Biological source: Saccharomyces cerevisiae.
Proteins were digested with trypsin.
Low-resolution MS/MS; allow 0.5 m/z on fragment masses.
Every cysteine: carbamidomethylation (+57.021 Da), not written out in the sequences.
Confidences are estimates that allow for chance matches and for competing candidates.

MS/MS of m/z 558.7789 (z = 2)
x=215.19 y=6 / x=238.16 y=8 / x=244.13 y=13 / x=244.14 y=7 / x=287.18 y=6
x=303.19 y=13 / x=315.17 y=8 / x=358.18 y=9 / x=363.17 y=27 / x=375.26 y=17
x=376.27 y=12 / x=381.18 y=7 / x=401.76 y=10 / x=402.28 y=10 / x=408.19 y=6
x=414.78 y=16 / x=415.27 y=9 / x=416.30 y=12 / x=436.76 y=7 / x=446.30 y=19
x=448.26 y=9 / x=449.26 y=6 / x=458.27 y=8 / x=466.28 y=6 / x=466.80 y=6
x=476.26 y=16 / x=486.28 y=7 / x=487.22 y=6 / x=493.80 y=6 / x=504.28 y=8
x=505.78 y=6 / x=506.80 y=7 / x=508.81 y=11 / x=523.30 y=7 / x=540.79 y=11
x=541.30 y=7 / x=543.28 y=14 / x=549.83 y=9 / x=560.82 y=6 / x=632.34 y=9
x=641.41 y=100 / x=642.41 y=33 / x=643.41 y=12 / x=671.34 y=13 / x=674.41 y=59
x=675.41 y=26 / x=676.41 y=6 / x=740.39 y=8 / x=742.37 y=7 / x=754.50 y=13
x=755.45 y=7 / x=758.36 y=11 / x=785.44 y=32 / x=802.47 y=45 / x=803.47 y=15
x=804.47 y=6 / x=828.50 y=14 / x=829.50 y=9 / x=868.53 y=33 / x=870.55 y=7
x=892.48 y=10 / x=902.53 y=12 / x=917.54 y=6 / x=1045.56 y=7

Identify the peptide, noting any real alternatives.
AGGEQDLADLK, 99%

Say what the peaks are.
y3 (375.26); y4 (446.30); y6 (674.41); y7 (802.47); y7++ (401.76); y8++ (466.28); y10 (1045.56); y10++ (523.30); b4 (315.17); b7 (671.34); b8 (742.37); y3-NH3 (358.18); y7-NH3 (785.44); a4 (287.18); parent-H2O++ (549.83); y6 iso1 (675.41); y7 iso1 (803.47)

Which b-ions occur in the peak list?
b4, b7 and b8.

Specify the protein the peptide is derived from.
Helicase SWR1 (SWR1, Q05471), residues 14 to 24.

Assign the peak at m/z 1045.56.
It is y10 at m/z 1045.56: the last 10 residues (GGEQDLADLK), charge 1+.